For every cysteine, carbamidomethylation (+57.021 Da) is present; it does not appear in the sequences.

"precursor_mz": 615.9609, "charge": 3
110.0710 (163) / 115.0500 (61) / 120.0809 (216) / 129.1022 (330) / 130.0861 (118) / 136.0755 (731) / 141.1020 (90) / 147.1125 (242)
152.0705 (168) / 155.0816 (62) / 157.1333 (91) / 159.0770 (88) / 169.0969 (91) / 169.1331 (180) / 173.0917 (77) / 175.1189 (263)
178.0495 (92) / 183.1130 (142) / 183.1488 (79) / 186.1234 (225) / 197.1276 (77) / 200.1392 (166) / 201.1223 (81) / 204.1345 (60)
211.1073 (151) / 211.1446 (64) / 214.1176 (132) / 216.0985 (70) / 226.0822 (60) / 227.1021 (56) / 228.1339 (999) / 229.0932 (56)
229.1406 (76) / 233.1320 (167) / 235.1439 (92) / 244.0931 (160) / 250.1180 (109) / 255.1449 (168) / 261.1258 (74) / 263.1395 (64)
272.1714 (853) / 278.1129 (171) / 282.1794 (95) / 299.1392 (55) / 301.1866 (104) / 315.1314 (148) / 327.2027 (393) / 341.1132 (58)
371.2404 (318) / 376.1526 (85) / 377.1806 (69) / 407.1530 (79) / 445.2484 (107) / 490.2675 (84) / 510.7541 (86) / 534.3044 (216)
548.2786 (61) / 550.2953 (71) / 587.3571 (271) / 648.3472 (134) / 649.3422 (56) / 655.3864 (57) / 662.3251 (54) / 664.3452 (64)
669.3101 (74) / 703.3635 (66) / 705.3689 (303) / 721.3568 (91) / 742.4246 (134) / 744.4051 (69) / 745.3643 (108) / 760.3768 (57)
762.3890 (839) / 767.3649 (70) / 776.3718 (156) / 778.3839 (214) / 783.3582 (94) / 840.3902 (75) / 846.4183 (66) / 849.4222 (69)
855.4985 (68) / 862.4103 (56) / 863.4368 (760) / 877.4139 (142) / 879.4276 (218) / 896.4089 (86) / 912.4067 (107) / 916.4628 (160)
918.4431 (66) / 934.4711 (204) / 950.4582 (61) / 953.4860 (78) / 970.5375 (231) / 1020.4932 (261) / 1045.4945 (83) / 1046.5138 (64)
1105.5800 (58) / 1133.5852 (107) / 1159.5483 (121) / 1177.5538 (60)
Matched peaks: none
Sequence: no confident match

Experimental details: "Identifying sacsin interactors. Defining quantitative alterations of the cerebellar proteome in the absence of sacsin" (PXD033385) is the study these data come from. Species listed for the study: Homo sapiens and Mus musculus. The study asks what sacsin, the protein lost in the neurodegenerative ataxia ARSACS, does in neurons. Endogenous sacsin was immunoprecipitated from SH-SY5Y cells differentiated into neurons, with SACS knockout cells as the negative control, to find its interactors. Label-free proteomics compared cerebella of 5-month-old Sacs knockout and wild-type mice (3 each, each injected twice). Conditions of this sample: strain: C57BL/6; material: cerebellum; genotype: wild type; extract: whole tissue lysate (8 M urea); method: Orbitrap Exploris 480. Enzyme used for proteolysis: trypsin. Peptides were fragmented with HCD.